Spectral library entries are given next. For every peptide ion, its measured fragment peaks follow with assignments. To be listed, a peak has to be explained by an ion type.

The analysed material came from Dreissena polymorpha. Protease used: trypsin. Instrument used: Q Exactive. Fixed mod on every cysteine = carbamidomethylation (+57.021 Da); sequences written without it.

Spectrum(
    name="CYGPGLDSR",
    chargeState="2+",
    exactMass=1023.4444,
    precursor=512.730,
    mz=[86.097,112.087,127.087,133.043,136.076,155.082,175.118,212.103,245.125,262.151,296.106,322.672,324.102,377.178,381.122,383.191,490.264,547.282,627.312,644.335,683.348,684.333,701.357,864.419],
    intensity=[4,2,4,28,12,6,9,3,2,69,100,9,8,6,17,4,2,13,1,30,5,7,75,12],
    ion=["immonium L/I","immonium R-NH3","int(GP-CO)","a1+","immonium Y","int(GP)","y1+","int(GPG)","y2-NH3+","y2+","a2+","y6++","b2+","y3+","b3+","int(PGLD)","y4+","y5+","y6-NH3+","y6+","y7-H2O+","y7-NH3+","y7+","y8+"]
)
Assignment confidence: 99%

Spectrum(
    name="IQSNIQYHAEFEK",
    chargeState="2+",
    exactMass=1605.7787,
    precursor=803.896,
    mz=[129.102,130.086,136.075,147.113,202.082,214.155,216.097,225.124,242.150,258.145,276.155,315.165,329.182,330.141,423.222,425.212,426.199,443.225,501.209,552.267,623.304,683.326,738.840,742.350,760.361,923.428,1033.467,1034.465,1051.490,1164.565,1278.607,1347.625,1348.606,1365.640,1476.671],
    intensity=[87,26,22,43,23,8,26,42,98,25,20,19,8,8,31,23,26,26,9,27,48,8,18,9,71,74,19,37,44,26,21,10,9,100,8],
    ion=["y1-H2O+","y1-NH3+","immonium Y","y1+","int(SN)","a2+","int(QS)","b2-NH3+","b2+","y2-H2O+","y2+","int(SNI)","b3+","int(QSN)","y3+","b4-H2O+","b4-NH3+","b4+","int(YHAE)","y4+","y5+","y11++","y12-NH3++","y6-H2O+","y6+","y7+","y8-H2O+","y8-NH3+","y8+","y9+","y10+","y11-H2O+","y11-NH3+","y11+","y12-NH3+"]
)
Assignment confidence: 99%

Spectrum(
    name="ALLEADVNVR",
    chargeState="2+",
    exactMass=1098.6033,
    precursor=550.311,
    mz=[84.045,86.097,102.055,157.134,158.092,175.119,185.128,215.139,243.134,298.212,388.231,487.298,602.324,673.363,784.394,802.405,915.489],
    intensity=[12,100,11,46,4,27,36,14,13,5,2,30,11,41,7,41,27],
    ion=["immonium E-H2O","immonium L/I","immonium E","a2+","y1-NH3+","y1+","b2+","int(LE-CO)","int(LE)","b3+","y3+","y4+","y5+","y6+","y7-H2O+","y7+","y8+"]
)
Assignment confidence: 99%